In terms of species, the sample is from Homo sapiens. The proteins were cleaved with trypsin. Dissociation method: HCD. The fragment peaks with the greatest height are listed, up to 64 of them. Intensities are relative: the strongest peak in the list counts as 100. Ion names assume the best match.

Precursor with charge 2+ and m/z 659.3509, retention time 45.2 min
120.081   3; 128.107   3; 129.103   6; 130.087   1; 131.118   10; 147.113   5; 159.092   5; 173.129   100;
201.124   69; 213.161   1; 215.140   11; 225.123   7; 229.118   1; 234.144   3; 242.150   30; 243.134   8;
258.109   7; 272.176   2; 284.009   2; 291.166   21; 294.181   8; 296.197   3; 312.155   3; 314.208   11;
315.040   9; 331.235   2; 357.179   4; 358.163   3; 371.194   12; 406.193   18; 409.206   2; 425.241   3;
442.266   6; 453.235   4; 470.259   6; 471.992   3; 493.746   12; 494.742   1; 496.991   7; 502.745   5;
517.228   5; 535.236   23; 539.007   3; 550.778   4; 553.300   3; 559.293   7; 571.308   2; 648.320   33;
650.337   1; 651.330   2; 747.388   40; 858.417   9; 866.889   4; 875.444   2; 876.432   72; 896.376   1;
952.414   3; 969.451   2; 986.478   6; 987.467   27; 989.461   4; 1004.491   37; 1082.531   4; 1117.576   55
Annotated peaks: 147.113 [y1 +K], 234.144 [y2 +S], 291.166 [y3 +G], 406.193 [y4 +D], 535.236 [y5 +E], 648.320 [y6 +I], 747.388 [y7 +V], 876.432 [y8 +Q(deam)], 1004.491 [y9 +Q], 502.745 [y9^2+], 1117.576 [y10 +L], 559.293 [y10^2+], 201.124 [b2 +TV], 314.208 [b3 +L], 442.266 [b4 +Q], 571.308 [b5 +Q(deam)], 129.103 [y1-H2O], 130.087 [y1-NH3], 517.228 [y5-H2O], 858.417 [y8-H2O], 986.478 [y9-H2O], 987.467 [y9-NH3], 493.746 [y9-H2O^2+], 550.778 [y10-NH3^2+], 296.197 [b3-H2O], 425.241 [b4-NH3], 553.300 [b5-H2O], 173.129 [a2], 650.337 [precursor-H2O^2+], 213.161 [internal-VL], 215.140 [internal-IE-CO], 225.123 [internal-IE-H2O], 229.118 [internal-Q(deam)V], 242.150 [internal-LQ], 243.134 [internal-IE], 258.109 [internal-QQ(deam)], 357.179 [internal-QQ(deam)V], 358.163 [internal-IED], 371.194 [internal-LQQ(deam)], 470.259 [internal-VLQQ(deam)]
Proposed peptide: TVLQQ(deam)VIEDGSK
Conf.: 0.99
Mods: deamidation on Q5; Elemental formula: C56H96N14O22; Matched intensity: 89%; Cleavages seen: 10 of 11; Species: Homo sapiens; Observed mass: 1316.687 Da; Residues whose order the peaks leave open: T1-V2